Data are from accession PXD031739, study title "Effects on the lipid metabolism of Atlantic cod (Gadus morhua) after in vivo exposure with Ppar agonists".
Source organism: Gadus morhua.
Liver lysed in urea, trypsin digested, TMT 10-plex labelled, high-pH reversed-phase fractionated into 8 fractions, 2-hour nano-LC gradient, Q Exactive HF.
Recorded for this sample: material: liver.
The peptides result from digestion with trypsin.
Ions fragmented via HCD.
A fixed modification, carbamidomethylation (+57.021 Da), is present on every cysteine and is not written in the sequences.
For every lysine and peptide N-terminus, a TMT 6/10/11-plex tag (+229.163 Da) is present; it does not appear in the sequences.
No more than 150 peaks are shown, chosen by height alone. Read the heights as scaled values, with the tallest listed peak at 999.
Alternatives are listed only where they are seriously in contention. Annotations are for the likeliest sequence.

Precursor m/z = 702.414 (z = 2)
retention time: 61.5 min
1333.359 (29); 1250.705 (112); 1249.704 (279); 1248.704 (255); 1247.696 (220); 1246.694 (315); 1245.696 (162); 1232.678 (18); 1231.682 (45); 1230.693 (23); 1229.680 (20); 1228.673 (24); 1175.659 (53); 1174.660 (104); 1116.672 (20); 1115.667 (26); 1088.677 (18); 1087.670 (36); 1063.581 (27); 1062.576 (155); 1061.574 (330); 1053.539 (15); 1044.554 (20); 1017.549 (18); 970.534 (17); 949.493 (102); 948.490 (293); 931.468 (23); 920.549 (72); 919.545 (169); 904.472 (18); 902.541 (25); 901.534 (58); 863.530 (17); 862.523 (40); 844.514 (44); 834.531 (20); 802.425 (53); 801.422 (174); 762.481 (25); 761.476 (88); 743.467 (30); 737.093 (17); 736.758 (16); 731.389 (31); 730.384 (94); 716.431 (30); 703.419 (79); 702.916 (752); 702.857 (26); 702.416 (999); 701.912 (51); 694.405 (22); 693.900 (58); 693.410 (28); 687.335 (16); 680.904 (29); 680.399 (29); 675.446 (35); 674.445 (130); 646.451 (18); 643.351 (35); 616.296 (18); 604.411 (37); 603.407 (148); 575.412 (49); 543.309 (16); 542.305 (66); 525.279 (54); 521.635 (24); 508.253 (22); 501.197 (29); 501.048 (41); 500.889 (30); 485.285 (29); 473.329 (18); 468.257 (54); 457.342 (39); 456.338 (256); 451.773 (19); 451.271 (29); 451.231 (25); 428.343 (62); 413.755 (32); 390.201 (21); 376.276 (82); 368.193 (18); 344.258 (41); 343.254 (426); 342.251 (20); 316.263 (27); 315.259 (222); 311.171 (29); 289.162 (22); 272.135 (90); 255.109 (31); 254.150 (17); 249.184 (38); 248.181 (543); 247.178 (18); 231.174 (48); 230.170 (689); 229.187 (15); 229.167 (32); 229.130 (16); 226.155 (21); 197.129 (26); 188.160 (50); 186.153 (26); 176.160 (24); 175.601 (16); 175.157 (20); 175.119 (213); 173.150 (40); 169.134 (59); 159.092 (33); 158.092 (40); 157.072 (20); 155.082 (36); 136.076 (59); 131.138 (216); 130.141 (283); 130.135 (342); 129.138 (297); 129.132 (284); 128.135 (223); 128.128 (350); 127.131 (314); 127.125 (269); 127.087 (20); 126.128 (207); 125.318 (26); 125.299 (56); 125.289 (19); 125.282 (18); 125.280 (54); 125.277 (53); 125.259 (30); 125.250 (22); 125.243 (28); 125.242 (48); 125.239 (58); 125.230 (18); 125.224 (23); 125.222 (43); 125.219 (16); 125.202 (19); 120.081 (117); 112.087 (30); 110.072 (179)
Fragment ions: 702.416 (precursor++), 702.916 (precursor++ iso1), 230.170 (intact tag), 343.254 (b1), 128.128 (tag reporter), 130.135 (tag reporter), 1061.574 (y10), 127.131 (tag reporter), 129.138 (tag reporter), 948.490 (y9), 129.132 (tag reporter), 130.141 (tag reporter), 127.125 (tag reporter), 456.338 (b2), 128.135 (tag reporter), 315.259 (a1), 131.138 (tag reporter), 175.119 (y1), 126.128 (tag reporter), 801.422 (y8), 919.545 (b7), 1062.576 (y10 iso1), 603.407 (b3), 674.445 (b4), 120.081 (immonium F), 949.493 (y9 iso1), 730.384 (y7), 272.135 (y2-NH3), 761.476 (b5), 703.419 (precursor++ iso2), 920.549 (b7 iso1), 542.305 (y5), 428.343 (a2), 169.134 (internal PV-CO), 901.534 (b7-H2O), 693.900 (precursor-NH3++), 525.279 (y5-NH3), 468.257 (y4-NH3), 802.425 (y8 iso1), 575.412 (a3), 231.174 (intact tag iso1), 844.514 (b6-H2O), 344.258 (b1 iso1), 158.092 (y1-NH3), 862.523 (b6), 457.342 (b2 iso1), 604.411 (b3 iso1), 155.082 (internal GP), 1087.670 (a9), 675.446 (b4 iso1), 643.351 (y6), 731.389 (y7 iso1), 743.467 (b5-H2O), 112.087 (immonium R-NH3), 485.285 (y4), 311.171 (internal PVN), 693.410 (precursor-H2O++), 316.263 (a1 iso1), 1063.581 (y10 iso2), 197.129 (internal PV), 1115.667 (b9), 902.541 (b7-H2O iso1), 762.481 (b5 iso1), 931.468 (y9-NH3), 289.162 (y2), 694.405 (precursor-NH3++ iso1), 1044.554 (y10-NH3), 834.531 (a6), 127.087 (internal GP-CO), 1116.672 (b9 iso1), 646.451 (a4), 368.193 (internal GPVN), 1088.677 (a9 iso1), 254.150 (internal GPV), 863.530 (b6 iso1), 543.309 (y5 iso1)
Interpretation: LLFASTGPVNR 99%
Elemental formula: C61[13C]4H107N16[15N]O17; Calculated monoisotopic mass: 1402.8135 Da; Intensity explained: 71%; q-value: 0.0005; Protein match: Zgc:152830 (zgc:152830, A0A8C5CIM6); Measured neutral mass: 1402.813 Da